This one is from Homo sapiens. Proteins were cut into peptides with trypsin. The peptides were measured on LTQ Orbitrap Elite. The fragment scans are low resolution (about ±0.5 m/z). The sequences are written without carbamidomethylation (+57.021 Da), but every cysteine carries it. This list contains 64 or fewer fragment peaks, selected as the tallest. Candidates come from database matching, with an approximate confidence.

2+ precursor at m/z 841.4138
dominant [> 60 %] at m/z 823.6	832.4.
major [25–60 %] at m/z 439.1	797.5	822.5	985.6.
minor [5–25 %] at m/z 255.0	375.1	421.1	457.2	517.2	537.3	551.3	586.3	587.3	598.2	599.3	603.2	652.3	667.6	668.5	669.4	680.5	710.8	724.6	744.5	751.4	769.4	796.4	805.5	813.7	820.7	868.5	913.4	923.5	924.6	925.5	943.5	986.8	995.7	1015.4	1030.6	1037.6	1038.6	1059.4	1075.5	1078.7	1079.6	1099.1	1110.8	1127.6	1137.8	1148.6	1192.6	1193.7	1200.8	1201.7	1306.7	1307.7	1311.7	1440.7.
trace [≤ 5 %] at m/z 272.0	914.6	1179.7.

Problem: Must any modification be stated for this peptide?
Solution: Yes - a heavy SILAC label on R13.

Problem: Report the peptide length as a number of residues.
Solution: It contains 13 residues.

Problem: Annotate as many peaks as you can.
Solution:
- 517.2: b(4)-NH3
- 537.3: y(4)
- 652.3: y(5)
- 669.4: a(5)
- 751.4: y(6)
- 832.4: prec-H2O 2+
- 913.4: b(7)-H2O
- 985.6: y(8)
- 1030.6: b(8)
- 1127.6: b(9)-H2O
- 1148.6: y(9)
- 1311.7: y(10)
- 1440.7: y(11)

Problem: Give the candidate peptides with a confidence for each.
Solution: QIEYYFSVDNLER[Label:13C(6)] - 0.99

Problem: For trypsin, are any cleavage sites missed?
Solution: Count: 0.

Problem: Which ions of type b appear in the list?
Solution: b8.

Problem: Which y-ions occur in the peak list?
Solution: y4, y5, y6, y8, y9, y10 and y11.